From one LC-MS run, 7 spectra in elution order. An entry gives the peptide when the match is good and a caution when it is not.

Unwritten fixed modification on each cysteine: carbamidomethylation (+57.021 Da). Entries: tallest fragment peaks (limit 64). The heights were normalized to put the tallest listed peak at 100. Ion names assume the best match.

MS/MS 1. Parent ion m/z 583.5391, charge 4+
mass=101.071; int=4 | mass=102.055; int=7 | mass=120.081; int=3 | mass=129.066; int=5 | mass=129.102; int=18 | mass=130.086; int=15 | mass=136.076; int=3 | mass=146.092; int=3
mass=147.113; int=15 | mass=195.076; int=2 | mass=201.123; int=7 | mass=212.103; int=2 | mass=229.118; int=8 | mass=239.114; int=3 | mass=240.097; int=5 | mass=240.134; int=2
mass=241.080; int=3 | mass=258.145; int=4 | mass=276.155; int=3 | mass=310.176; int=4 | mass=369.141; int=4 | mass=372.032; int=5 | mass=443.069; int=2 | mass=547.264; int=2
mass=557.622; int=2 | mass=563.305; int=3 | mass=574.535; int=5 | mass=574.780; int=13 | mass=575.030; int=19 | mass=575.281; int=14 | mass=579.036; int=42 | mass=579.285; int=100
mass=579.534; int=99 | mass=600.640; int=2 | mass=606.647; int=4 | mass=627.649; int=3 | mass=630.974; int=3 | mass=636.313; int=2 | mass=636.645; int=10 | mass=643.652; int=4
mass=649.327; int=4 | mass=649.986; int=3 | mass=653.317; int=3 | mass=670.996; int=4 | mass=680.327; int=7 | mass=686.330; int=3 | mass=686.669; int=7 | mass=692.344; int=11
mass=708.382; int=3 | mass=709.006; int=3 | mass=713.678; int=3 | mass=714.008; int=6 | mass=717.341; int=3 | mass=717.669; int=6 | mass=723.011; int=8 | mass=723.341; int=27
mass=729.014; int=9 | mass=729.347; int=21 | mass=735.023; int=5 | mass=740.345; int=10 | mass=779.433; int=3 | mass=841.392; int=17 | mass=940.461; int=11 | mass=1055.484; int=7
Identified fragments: y1 147.113, y2 276.155, y13^3 563.305, y15^3 649.327, y16^3 692.344, y17^3 735.023, b17^3 729.014, y1-H2O 129.102, y1-NH3 130.086, y2-H2O 258.145, b2-H2O 239.114, b2-NH3 240.097, b3-NH3 369.141, a1 101.071, parent-H2O^4 579.036, parent-NH3^4 579.285, Imm-E 102.055, parent-NH3^4 isotope 579.534, b17^3 isotope 729.347
Possible sequences:
#1 QQEEEAERLRRIQEEMEK	90%
Mods: none
Bond coverage: 6 of 17
Organism: Homo sapiens

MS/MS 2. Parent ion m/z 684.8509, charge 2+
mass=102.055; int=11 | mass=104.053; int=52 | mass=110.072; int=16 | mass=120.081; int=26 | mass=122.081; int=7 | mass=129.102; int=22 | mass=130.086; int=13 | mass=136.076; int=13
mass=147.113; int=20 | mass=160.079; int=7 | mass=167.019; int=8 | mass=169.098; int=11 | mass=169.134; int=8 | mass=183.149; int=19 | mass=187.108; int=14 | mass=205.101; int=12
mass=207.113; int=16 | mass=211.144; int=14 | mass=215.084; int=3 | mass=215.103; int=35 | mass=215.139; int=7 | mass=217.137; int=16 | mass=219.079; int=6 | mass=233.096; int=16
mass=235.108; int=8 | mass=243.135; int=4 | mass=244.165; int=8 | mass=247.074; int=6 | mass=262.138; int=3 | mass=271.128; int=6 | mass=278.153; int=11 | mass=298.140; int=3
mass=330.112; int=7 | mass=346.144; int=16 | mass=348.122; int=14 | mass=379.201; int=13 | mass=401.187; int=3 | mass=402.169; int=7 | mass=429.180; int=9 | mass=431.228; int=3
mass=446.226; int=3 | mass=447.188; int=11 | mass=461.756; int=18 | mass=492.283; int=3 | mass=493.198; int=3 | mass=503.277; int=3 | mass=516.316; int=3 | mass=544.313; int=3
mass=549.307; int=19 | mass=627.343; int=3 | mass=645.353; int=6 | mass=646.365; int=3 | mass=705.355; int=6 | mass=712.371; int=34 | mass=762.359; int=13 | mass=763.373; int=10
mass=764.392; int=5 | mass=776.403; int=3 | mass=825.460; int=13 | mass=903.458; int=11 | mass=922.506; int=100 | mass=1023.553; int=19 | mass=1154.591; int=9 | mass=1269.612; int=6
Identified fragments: y1 147.113, y2 278.153, y3 379.201, y4 492.283, y5 549.307, y6 712.371, y7 825.460, y8 922.506, y8^2 461.756, y9 1023.553, y10 1154.591, y11 1269.612, b2 215.103, b3 346.144, b4 447.188, y1-H2O 129.102, y1-NH3 130.086, y9-H2O^2 503.277, b4-H2O 429.180, a2 187.108, internal-PI-CO 183.149, internal-MT-CO 205.101, internal-PI 211.144, internal-MT-H2O 215.084, internal-LT 215.139, internal-DM-CO 219.079, internal-MT 233.096, internal-DM 247.074, internal-DMT-H2O 330.112, internal-DMT 348.122, internal-PIYG 431.228, internal-PIYGL 544.313, Imm-M 104.053, Imm-Y 136.076
Possible sequences:
#1 VDMTPIYGLTMK	99%
Mods: none
Bond coverage: 11 of 11
Organism: Homo sapiens

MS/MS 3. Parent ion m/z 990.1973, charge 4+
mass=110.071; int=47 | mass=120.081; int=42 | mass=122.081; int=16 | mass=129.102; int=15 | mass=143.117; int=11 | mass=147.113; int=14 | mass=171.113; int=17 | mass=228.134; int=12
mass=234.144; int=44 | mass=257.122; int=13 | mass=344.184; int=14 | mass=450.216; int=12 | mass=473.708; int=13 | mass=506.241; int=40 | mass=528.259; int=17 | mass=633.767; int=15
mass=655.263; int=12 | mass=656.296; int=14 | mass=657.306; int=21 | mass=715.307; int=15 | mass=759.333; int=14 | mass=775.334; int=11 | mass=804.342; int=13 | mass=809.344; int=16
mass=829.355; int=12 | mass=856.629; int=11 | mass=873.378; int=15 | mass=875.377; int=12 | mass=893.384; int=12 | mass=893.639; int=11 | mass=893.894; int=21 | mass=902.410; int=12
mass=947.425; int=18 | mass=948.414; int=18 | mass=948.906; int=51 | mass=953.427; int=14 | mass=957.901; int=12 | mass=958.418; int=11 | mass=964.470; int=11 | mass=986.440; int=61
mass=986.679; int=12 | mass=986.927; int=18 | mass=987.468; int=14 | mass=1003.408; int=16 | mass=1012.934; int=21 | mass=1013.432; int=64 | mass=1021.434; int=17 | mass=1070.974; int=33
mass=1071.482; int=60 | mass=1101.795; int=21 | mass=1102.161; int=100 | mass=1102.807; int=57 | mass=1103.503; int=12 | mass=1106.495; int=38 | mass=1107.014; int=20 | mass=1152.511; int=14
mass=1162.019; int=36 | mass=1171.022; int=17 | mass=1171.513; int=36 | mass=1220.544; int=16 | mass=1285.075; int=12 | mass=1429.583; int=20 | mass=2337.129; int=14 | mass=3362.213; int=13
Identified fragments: y1 147.113, y2 234.144, y4 450.216, y8 947.425, y11^2 633.767, y12 1429.583, y12^2 715.307, y14^2 829.355, y15^2 893.384, y17^2 1021.434, y18^2 1070.974, y19^2 1106.495, b2 171.113, b5 528.259, b6 657.306, b8 873.378, y1-H2O 129.102, y16-H2O^2 948.414, y16-NH3^2 948.906, y17-NH3^2 1012.934, y20-NH3^2 1162.019, a2 143.117, y15^2 isotope 893.894, y18^2 isotope 1071.482
Possible sequences:
#1 VAEDLESEGLM(ox)AEEVQAVQQQEVYGMMPRDETDSK	90%
Mods: oxidation on M11
Bond coverage: 15 of 34
Organism: Homo sapiens

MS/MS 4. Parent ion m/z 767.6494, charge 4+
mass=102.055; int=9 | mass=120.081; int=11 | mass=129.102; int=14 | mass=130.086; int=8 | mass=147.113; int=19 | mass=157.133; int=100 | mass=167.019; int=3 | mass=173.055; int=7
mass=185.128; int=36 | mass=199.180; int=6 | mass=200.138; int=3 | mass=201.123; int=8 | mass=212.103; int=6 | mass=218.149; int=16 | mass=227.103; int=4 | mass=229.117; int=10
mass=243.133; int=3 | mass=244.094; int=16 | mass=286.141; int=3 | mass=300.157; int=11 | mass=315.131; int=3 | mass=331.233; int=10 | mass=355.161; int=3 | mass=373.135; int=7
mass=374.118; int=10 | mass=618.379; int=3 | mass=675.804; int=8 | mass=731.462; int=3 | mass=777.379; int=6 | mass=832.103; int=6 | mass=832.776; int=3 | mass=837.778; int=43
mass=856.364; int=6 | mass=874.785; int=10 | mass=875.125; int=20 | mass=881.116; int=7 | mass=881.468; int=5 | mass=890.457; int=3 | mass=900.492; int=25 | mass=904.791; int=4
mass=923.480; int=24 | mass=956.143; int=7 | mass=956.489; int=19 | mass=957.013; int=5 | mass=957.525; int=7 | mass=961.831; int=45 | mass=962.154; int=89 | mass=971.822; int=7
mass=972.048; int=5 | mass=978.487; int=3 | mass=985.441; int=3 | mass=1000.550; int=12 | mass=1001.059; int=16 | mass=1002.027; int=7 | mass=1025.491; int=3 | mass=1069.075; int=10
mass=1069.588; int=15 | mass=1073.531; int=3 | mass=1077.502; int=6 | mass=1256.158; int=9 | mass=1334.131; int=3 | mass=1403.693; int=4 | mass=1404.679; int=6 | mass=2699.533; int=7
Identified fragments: y1 147.113, y2 218.149, y3 331.233, y6 618.379, y7 731.462, y17^2 900.492, y19^2 1000.550, y20^2 1069.075, y23^2 1256.158, y23^3 837.778, y26^3 923.480, y27^3 961.831, b2 185.128, b3 300.157, y1-H2O 129.102, y1-NH3 130.086, y2-H2O 200.138, y2-NH3 201.123, a2 157.133, internal-N(deam)G 173.055, internal-PN 212.103, internal-EP 227.103, internal-LN(deam) 229.117, internal-N(deam)GA 244.094, internal-LN(deam)G 286.141, internal-GAEP 355.161, internal-DEQ 373.135, Imm-E 102.055, y19^2 isotope 1001.059
Possible sequences:
#1 ALN(deam)GAEPNYHSLPSARTDEQALLSSILAK	90%
Mods: deamidation on N3
Bond coverage: 11 of 28
Organism: Homo sapiens

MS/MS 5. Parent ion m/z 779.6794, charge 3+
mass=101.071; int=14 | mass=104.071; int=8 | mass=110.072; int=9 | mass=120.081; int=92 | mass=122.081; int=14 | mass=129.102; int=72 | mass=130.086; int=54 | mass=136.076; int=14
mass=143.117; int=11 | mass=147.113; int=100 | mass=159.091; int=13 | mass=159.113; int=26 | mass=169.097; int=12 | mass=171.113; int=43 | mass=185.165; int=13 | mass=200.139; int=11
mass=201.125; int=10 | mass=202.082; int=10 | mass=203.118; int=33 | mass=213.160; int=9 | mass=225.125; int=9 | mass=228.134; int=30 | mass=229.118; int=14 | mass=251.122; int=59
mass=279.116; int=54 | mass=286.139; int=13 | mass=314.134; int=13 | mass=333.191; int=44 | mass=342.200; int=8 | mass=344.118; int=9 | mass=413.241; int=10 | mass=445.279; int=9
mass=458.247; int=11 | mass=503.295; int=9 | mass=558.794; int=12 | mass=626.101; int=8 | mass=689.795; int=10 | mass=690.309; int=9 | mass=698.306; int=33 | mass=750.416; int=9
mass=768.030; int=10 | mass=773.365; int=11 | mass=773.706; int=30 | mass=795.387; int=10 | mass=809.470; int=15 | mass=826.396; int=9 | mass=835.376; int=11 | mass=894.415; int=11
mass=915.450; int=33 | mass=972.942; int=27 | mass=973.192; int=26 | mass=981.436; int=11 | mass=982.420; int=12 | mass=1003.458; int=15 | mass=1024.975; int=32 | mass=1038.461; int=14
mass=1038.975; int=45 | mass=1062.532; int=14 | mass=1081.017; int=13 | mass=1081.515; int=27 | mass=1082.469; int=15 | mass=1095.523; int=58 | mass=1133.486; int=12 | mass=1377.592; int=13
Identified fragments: y1 147.113, y2 333.191, y4 503.295, y8 981.436, y9 1082.469, y12^2 698.306, b2 279.116, y1-H2O 129.102, y1-NH3 130.086, y12-H2O 1377.592, y12-NH3^2 689.795, a2 251.122, internal-PTD 314.134, Imm-Q 101.071, Imm-F 120.081, Imm-W 159.091
Possible sequences:
#1 FMVQSMFAPTDTSDM(ox)EAVWK	90%
Mods: oxidation on M15
Bond coverage: 7 of 19
Organism: Homo sapiens

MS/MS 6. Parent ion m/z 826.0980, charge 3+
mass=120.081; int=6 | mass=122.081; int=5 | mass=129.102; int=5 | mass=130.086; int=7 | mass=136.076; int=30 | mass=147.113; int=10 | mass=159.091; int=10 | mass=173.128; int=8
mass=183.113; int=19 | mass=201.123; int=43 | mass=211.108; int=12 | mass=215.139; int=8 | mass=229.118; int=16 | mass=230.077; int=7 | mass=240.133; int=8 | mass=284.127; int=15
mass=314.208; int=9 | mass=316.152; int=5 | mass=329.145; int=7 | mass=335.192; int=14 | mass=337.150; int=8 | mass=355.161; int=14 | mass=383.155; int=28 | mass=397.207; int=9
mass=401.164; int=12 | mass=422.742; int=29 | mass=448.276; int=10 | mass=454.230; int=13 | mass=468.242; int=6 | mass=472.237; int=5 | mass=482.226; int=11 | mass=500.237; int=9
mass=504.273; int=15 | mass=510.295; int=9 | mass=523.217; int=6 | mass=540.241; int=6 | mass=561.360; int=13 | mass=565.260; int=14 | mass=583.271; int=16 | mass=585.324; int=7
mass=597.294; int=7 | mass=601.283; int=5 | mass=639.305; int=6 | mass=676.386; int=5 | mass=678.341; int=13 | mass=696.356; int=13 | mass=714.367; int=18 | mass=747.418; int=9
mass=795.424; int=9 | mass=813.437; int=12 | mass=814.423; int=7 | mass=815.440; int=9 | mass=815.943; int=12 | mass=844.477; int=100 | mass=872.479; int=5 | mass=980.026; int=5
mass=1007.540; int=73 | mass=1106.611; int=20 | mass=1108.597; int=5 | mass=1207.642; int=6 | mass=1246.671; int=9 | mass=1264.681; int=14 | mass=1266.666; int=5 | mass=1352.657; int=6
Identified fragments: y1 147.113, y3 335.192, y4 448.276, y5 561.360, y6 676.386, y7 747.418, y8 844.477, y8^2 422.742, y9 1007.540, y9^2 504.273, y10 1106.611, y12 1264.681, b2 229.118, b4 401.164, b5 500.237, b6 601.283, b7 714.367, b8 813.437, y1-H2O 129.102, y1-NH3 130.086, y12-H2O 1246.671, y19-H2O^2 980.026, b2-H2O 211.108, b4-H2O 383.155, b5-H2O 482.226, b6-H2O 583.271, b7-H2O 696.356, b8-H2O 795.424, b14-H2O 1352.657, a2 201.123, a5 472.237, internal-TI 215.139, internal-N(deam)N 230.077, internal-VTI 314.208, internal-DVT 316.152, internal-VN(deam)N 329.145, internal-PADL 397.207, internal-PADLL 510.295, Imm-Y 136.076
Possible sequences:
#1 EVGDVTIVVN(deam)NAGTVYPADLLSTK	60%
#2 EVGDVTIVVNN(deam)AGTVYPADLLSTK	40%
Organism: Homo sapiens

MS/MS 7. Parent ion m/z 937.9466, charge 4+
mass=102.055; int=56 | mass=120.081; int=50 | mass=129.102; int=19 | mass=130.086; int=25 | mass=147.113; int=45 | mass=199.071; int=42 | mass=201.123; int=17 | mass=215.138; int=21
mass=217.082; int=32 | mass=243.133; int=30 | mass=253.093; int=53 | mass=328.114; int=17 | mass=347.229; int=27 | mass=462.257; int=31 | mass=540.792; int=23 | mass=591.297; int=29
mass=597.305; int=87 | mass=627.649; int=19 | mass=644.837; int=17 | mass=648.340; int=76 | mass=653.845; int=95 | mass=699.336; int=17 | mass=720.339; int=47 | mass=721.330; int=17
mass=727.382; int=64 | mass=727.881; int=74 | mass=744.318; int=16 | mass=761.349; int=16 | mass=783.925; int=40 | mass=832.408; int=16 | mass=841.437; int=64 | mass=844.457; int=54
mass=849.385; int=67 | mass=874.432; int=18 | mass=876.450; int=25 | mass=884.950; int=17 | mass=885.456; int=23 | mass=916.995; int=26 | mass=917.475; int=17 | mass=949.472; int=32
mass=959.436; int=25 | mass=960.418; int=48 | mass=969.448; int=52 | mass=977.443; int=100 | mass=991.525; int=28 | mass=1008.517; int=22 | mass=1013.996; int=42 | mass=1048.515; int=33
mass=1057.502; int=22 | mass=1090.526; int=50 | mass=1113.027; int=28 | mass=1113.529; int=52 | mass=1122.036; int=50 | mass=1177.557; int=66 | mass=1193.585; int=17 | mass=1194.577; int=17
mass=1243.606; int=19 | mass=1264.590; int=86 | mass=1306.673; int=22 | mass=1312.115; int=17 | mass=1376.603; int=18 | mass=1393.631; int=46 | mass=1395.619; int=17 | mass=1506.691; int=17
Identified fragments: y1 147.113, y3 347.229, y4 462.257, y5 591.297, y6 720.339, y7 849.385, y8 977.443, y9 1090.526, y10 1177.557, y11 1264.590, y12 1393.631, b2 253.093, b10 1008.517, b12^2 597.305, b13 1306.673, b13^2 653.845, b14^2 727.382, b15^2 783.925, b16^2 841.437, b17^2 884.950, b18^2 949.472, b19^2 1013.996, b20^2 1057.502, b21^2 1122.036, y1-H2O 129.102, y1-NH3 130.086, y8-H2O 959.436, y8-NH3 960.418, y12-NH3 1376.603, b7-H2O 721.330, b11-NH3 1048.515, b13-H2O^2 644.837, b21-H2O^2 1113.027, b21-NH3^2 1113.529, internal-SE-H2O 199.071, internal-SI 201.123, internal-EL-CO 215.138, internal-SE 217.082, internal-EL 243.133, Imm-E 102.055, Imm-F 120.081, b14^2 isotope 727.881, b17^2 isotope 885.456
Possible sequences:
#1 DHTTAGRVVAGQIFLDSEESELESSIQEEEDSLK	99%
Mods: none
Bond coverage: 23 of 33
Organism: Homo sapiens

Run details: The analysed material came from Homo sapiens. Experimental condition: method: Q Exactive, LC-MS/MS. Proteolysis: trypsin. Method used for fragmentation: HCD.